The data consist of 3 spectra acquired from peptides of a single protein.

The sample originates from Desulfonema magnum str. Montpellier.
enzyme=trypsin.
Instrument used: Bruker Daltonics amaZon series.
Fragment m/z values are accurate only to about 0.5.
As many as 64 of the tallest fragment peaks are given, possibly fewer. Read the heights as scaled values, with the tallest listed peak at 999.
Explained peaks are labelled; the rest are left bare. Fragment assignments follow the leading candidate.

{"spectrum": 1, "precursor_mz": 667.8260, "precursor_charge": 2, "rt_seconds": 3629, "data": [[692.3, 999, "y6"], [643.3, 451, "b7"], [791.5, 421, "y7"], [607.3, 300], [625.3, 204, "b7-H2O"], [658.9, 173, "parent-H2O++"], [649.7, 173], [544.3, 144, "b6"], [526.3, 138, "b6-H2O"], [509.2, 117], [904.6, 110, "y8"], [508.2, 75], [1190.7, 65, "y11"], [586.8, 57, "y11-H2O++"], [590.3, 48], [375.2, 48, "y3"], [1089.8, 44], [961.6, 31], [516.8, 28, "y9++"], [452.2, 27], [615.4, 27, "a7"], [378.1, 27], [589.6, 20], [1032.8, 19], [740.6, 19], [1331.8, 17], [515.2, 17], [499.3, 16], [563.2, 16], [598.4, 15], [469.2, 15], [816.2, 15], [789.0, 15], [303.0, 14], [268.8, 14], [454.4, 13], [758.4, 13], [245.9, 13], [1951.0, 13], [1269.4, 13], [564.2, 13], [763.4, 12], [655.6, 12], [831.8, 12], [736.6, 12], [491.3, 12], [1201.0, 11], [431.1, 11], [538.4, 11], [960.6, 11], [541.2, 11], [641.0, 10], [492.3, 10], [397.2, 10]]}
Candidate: GSTGQIVPGYEAR
Reliability: secure, 99%

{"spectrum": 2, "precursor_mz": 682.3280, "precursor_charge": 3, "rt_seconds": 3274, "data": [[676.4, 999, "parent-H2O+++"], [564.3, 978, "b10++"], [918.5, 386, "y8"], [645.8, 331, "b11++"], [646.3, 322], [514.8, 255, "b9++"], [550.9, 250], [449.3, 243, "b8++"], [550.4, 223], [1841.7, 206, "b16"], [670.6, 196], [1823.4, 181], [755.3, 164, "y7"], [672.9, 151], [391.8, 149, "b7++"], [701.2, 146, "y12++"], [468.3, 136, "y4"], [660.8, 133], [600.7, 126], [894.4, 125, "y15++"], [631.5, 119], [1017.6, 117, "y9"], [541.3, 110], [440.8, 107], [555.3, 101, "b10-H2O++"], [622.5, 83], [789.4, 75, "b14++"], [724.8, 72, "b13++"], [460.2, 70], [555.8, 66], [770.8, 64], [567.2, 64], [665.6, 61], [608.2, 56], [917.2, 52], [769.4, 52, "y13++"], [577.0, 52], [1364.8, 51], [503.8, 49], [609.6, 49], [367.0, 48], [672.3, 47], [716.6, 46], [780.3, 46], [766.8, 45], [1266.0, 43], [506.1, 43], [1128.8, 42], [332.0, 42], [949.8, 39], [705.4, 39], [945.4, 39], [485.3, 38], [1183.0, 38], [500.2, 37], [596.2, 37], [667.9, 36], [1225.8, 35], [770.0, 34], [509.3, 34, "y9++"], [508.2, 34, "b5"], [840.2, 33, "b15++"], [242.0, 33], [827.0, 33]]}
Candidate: GTVHLHHDMVYASETYGK
Reliability: secure, 99%

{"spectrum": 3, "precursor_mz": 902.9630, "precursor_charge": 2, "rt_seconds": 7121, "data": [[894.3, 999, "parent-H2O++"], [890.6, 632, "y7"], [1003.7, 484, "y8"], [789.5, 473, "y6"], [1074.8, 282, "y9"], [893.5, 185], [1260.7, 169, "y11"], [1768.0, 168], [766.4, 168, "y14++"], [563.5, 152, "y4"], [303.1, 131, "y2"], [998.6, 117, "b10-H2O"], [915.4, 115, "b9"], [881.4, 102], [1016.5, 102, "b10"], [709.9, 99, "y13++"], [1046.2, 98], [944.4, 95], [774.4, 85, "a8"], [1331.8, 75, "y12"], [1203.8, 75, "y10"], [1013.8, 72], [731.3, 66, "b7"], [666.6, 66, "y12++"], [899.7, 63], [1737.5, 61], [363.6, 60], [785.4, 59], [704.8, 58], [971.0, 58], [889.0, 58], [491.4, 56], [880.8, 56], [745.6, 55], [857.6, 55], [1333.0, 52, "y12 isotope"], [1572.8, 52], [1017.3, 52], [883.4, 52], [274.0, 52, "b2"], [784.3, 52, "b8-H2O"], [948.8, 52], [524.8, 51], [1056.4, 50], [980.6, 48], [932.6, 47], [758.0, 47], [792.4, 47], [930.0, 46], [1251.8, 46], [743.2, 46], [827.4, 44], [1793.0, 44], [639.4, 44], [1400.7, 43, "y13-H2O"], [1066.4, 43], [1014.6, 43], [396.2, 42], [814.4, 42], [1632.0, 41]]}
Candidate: LC(+57.02)ISAGEALTPEIFKR
Reliability: secure, 99%

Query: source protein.
Benzoate-CoA ligase (bclA, A0A975BKL5).

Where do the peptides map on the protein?
GTVHLHHDMVYASETYGK (187-204), LCISAGEALTPEIFKR (287-302), GSTGQIVPGYEAR (335-347).

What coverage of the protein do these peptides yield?
9% (47 of 515 residues).